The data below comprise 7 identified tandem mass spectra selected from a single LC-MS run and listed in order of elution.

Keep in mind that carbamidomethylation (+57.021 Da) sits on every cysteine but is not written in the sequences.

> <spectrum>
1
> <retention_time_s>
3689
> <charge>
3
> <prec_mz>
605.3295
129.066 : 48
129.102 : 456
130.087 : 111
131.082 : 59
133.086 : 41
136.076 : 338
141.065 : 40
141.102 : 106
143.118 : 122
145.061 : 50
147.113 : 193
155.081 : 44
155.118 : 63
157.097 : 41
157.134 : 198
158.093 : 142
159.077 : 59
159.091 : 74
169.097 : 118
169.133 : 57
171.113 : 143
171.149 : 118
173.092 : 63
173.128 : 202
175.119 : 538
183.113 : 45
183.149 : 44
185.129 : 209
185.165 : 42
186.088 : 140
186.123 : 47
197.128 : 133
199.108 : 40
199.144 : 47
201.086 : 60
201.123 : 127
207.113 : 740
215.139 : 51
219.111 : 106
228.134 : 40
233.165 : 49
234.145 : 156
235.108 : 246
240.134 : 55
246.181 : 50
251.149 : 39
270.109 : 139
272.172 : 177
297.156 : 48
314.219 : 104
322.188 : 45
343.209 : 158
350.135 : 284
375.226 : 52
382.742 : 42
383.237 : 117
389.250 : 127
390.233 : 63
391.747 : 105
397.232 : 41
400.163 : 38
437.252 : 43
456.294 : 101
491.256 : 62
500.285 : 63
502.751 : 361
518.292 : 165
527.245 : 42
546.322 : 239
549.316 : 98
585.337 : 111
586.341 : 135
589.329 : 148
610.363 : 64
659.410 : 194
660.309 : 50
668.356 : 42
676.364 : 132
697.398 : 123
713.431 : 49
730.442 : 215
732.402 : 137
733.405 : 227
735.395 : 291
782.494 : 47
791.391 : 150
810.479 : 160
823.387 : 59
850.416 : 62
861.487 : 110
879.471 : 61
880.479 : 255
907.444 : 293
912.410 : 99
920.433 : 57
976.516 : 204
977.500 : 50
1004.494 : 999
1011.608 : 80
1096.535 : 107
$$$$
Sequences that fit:
* KGKPAQSLPGDWNIFR	99%
Fragment assignments: y1-17 158.093, imm. W 159.091, b2-17 169.097, y1 175.119, b2 186.123, int PGD 270.109, int PAQ 297.156, b3 314.219, y2 322.188, b8-17^2 397.232, y8^2 502.751, y4 549.316, b6 610.363, b7 697.398, y5 735.395, b8 810.479, y6 850.416, y7 907.444, y8 1004.494
Looks chimeric with: LFHFDYAEDSAETIR (3+, m/z 605.28): y3 389.250, y4 518.292, y5 589.329, b5 660.309, y6 676.364, y7 791.391, y8 920.433

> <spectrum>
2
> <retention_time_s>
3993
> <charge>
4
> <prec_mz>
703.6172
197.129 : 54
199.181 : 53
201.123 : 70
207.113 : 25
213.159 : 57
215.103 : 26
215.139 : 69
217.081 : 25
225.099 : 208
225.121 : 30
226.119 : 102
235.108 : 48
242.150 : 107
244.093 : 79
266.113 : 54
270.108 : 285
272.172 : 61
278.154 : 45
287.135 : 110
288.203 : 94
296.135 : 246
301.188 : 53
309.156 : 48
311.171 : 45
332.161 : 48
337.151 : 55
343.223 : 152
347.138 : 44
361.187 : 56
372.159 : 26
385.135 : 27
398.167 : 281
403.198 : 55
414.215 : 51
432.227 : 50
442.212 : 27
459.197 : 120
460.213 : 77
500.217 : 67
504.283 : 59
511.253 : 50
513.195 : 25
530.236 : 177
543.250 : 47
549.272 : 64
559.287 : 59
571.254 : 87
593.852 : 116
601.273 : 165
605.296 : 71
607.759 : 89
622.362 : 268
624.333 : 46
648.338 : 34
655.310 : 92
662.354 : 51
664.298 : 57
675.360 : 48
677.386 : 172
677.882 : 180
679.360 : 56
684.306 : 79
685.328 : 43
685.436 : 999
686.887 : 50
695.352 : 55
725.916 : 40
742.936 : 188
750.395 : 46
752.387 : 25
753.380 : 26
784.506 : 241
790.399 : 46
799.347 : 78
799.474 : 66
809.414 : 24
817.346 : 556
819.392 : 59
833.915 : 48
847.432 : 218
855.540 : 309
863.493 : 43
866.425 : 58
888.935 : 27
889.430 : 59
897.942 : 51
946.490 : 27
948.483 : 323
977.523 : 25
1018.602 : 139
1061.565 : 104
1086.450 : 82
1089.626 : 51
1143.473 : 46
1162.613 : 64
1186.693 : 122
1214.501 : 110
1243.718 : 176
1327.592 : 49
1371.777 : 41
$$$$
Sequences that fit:
* SHAYAATDPGDQLLQGPAYAVPTALKR	99%
Fragment assignments: int VP 197.129, int AY-28 207.113, int TD 217.081, b2 225.099, int GPA 226.119, int AY 235.108, int QL 242.150, int DQ 244.093, int DPG 270.108, b3 296.135, int PAY 332.161, y6^2 343.223, int DPGD 385.135, int PGDQ 398.167, int PAYA 403.198, b4 459.197, int PGDQL 511.253, b5 530.236, y11^2 593.852, b6 601.273, b12^2 607.759, y12^2 622.362, int PGDQLL 624.333, b13^2 664.298, y13-18^2 677.386, y13-17^2 677.882, b7-18 684.306, y6 685.436, y14^2 742.936, y7 784.506, b8-18 799.347, y15^2 799.474, b8 817.346, y8 855.540, y16^2 863.493, y9 1018.602, b11 1086.450, y11 1186.693, b12 1214.501, y12 1243.718, b13 1327.592, y13 1371.777

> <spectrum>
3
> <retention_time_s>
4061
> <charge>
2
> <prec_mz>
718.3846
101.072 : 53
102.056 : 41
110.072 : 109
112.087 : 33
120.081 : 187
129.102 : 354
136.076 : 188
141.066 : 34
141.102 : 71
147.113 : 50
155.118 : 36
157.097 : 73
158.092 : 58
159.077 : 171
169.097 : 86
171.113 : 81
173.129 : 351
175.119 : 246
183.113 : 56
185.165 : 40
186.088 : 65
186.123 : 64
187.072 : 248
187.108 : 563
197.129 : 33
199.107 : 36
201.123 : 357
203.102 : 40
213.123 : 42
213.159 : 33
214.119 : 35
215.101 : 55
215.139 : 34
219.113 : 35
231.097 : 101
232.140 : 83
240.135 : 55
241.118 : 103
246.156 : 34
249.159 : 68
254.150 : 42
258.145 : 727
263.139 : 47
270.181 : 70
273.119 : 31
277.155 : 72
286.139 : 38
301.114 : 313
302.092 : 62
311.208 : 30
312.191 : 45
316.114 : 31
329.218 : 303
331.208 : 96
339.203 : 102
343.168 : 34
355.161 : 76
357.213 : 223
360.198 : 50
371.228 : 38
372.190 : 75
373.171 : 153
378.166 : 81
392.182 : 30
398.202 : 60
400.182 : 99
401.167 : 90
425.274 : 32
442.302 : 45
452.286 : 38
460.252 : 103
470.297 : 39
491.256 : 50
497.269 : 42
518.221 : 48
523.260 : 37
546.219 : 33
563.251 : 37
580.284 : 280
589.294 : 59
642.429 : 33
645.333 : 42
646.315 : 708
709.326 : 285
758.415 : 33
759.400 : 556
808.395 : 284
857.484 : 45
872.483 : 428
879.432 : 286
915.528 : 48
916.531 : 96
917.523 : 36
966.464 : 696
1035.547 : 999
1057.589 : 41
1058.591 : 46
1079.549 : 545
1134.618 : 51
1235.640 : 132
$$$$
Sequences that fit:
* SLGVLSAVEGYNAR	99%
Fragment assignments: imm. E 102.056, imm. R-17 112.087, imm. Y 136.076, y1-17 158.092, a2 173.129, y1 175.119, b2-18 183.113, b2 201.123, b3-18 240.135, y2 246.156, b3 258.145, int LGV 270.181, int VEG 286.139, a4 329.218, b4-18 339.203, y3-17 343.168, b4 357.213, y3 360.198, int VLSA 371.228, a5 442.302, b5-18 452.286, b5 470.297, y4 523.260, y5-17 563.251, y5 580.284, y6 709.326, y7 808.395, y8 879.432, y9 966.464, y10 1079.549, y12 1235.640
Looks chimeric with: DANVYLIGEEVGR (2+, m/z 717.87): b2 187.072, y2 232.140, b3 301.114, y3 331.208, b4 400.182, y4 460.252, y5 589.294, y6 646.315, y7 759.400, y8 872.483, y9 1035.547, y10 1134.618

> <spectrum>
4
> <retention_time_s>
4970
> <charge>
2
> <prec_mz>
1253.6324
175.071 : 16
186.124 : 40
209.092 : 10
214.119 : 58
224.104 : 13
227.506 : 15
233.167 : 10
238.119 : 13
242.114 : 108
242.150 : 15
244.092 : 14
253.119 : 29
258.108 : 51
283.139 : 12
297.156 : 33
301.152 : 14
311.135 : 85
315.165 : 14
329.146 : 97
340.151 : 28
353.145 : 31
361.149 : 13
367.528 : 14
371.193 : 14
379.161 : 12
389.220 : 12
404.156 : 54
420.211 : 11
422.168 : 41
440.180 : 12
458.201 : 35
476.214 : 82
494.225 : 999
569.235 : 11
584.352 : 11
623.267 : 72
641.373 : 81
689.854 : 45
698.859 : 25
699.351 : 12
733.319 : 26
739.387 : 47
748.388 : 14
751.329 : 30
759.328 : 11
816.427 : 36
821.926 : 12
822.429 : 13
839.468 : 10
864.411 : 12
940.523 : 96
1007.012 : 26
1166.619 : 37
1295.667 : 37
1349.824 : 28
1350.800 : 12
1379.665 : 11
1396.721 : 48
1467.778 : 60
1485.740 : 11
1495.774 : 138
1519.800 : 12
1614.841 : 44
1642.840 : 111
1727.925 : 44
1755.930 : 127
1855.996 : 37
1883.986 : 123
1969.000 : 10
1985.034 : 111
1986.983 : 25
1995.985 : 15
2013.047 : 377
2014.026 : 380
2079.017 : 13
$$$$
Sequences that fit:
* NVTLGRPTTPEETVFLQEPGSSF	99%
Fragment assignments: int SS 175.071, a2 186.124, b2 214.119, int PGS-18 224.104, int PGS 242.114, int LQ 242.150, y2 253.119, int QE 258.108, b3-18 297.156, b3 315.165, int PGSS 329.146, y3 340.151, int LQE 371.193, y4-18 379.161, int FLQ 389.220, y5-18 476.214, y5 494.225, y6 623.267, b6 641.373, b13-18^2 689.854, b13^2 698.859, y7-18 733.319, b14-18^2 739.387, b14^2 748.388, y7 751.329, b15^2 821.926, b15^2 M+1 822.429, b8 839.468, y8 864.411, b9 940.523, b18^2 1007.012, b11 1166.619, b12 1295.667, b13 1396.721, a14 1467.778, b14 1495.774, a15 1614.841, b15 1642.840, a16 1727.925, b16 1755.930, a17 1855.996, b17 1883.986, a18 1985.034, b18-17 1995.985, b18 2013.047, y19 2079.017

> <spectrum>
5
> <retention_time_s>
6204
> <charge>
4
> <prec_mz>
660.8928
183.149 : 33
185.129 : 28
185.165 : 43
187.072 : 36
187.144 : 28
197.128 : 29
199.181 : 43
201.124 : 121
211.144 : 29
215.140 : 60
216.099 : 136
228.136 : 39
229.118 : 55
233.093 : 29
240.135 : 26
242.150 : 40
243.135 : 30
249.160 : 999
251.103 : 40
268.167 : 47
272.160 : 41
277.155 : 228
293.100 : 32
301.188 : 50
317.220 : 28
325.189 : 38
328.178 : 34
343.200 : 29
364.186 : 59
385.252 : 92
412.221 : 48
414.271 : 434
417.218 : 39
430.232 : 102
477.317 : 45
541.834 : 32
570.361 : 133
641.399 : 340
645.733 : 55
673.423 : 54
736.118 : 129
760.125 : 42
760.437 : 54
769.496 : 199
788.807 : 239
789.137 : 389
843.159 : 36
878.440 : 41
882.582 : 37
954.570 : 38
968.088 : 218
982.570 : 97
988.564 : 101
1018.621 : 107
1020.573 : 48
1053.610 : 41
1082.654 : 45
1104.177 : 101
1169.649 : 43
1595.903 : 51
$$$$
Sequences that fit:
* LYSAGLTPYRPLLIEALKAGVPGLK	99%
Fragment assignments: int PL-28 183.149, int AL 185.129, int LT-28 187.144, int VP 197.128, int PL 211.144, int LT 215.140, int SAG 216.099, int AGV 228.136, int YS-18 233.093, int AGL 242.150, int IE 243.135, a2 249.160, int YS 251.103, int PGL 268.167, int GLT 272.160, b2 277.155, y3 317.220, int AGVP 325.189, int AGLT 343.200, b3 364.186, y8^2 385.252, y4 414.271, b4-18 417.218, y10^2 477.317, y11^2 541.834, y6 570.361, y7 641.399, y18^3 645.733, y21^3 736.118, y8 769.496, y23^3 788.807, y23^3 M+1 789.137, y24^3 843.159, y9 882.582, y18^2 968.088, y19^2 1018.621, y11 1082.654

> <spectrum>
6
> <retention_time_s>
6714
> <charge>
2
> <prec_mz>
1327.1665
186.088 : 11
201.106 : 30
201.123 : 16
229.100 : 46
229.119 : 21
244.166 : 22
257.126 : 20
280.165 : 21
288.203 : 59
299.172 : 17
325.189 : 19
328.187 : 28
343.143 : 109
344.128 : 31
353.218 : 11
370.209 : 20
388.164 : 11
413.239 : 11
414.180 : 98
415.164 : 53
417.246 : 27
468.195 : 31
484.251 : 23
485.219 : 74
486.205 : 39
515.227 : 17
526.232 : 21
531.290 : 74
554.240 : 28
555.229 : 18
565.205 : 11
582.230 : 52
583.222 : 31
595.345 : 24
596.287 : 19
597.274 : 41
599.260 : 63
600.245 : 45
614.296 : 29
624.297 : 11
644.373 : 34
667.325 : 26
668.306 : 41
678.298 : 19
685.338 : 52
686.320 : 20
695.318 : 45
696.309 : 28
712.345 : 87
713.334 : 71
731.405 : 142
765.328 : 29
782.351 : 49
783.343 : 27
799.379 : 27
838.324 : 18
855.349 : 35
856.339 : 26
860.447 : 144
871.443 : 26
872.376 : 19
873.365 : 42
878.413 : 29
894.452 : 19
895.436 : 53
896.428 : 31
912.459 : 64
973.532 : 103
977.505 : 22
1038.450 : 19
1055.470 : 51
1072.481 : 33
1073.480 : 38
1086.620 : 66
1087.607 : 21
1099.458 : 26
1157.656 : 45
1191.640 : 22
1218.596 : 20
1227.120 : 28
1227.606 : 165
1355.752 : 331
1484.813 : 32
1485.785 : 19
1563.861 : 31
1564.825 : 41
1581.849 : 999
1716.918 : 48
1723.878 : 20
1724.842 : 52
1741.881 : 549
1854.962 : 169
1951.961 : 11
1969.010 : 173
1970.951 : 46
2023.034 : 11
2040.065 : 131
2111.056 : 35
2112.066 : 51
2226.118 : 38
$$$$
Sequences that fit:
* VTPMNAANLCPEPTALIESLNELR	99%
Fragment assignments: int NA 186.088, int PM-28 201.106, b2 201.123, int PM 229.100, int NAA 257.126, b3-18 280.165, y2 288.203, int ANL 299.172, int PMN 343.143, int AANL 370.209, int NLC 388.164, int PMNA 414.180, y3 417.246, int NLCP 485.219, b5-17 526.232, y4 531.290, b6-18 596.287, b6-17 597.274, int PMNAAN 599.260, b6 614.296, y5 644.373, b7-18 667.325, b7-17 668.306, b7 685.338, y6 731.405, b8-17 782.351, b8 799.379, y7 860.447, y15^2 871.443, b9-18 894.452, b9-17 895.436, b9 912.459, y8 973.532, b10-17 1055.470, b10 1072.481, b10 M+1 1073.480, y9 1086.620, y10 1157.656, y22-17^2 1218.596, y22^2 1227.120, y12 1355.752, y14-17 1564.825, y14 1581.849, y15-18 1723.878, y15-17 1724.842, y15 1741.881, y16 1854.962, y17-17 1951.961, y17 1969.010, y18-17 2023.034, y18 2040.065

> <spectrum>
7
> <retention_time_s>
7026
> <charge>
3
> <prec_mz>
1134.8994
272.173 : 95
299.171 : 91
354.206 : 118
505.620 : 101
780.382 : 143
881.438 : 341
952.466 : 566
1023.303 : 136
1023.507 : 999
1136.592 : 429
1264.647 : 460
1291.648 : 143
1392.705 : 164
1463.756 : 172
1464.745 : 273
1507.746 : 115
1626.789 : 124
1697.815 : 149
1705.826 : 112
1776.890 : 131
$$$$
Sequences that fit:
* GLLGASADQEHVISQQAAYAQQIAATFEELSR	90%
Fragment assignments: y6 780.382, y7 881.438, y8 952.466, y9 1023.507, y10 1136.592, y11 1264.647, b13 1291.648, y12 1392.705, y13 1463.756, y14 1626.789, b17 1705.826, b18 1776.890

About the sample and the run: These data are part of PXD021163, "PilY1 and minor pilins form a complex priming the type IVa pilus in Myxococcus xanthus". The material is from Myxococcus xanthus DK 1622. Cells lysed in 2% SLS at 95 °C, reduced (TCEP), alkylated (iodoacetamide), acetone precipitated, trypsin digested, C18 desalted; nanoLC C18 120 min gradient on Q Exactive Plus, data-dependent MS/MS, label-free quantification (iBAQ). The sample: strain: DK1622 derivative. The protease here was trypsin.